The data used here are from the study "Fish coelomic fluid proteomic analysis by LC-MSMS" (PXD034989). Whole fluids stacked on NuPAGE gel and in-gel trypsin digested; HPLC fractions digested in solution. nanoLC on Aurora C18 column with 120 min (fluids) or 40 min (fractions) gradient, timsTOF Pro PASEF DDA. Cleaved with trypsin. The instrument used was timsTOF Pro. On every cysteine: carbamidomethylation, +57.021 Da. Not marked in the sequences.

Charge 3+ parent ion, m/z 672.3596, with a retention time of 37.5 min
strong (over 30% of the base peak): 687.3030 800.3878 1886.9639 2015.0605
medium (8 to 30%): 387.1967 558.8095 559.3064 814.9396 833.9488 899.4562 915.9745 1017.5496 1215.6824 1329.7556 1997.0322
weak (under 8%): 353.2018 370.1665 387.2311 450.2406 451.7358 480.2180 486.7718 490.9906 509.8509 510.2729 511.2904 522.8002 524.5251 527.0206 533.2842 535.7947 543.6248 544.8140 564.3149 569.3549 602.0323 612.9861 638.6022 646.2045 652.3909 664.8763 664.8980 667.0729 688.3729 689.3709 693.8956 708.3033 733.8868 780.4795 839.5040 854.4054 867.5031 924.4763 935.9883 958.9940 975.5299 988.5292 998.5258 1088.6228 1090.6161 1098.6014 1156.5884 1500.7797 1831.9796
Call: KGYSIRPGGTVVLGQDPDR [0.99]
Chemical formula: C87H143N27O28
Calculated monoisotopic mass: 2014.0596 Da
Precursor mass error: -1.3 ppm
Bond coverage: 10 of 18
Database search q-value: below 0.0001
From protein: Pentraxin family member (LOC113042068, A0A0H4FPB4)
Protein positions: 144-162
Peak identities: b6(2+) (353.20); y3-NH3 (370.17); y3 (387.20); b11(2+) (558.81); b11(2+) 13C (559.31); y6 (687.30); b6-NH3 (688.37); y14(2+) (733.89); y7 (800.39); b16(2+) (814.94); y16(2+) (833.95); y8 (899.46); y9 (998.53); b10 (1017.55); b11-H2O (1098.60); y11 (1156.59); b12 (1215.68); y18 (1886.96); parent (2015.06)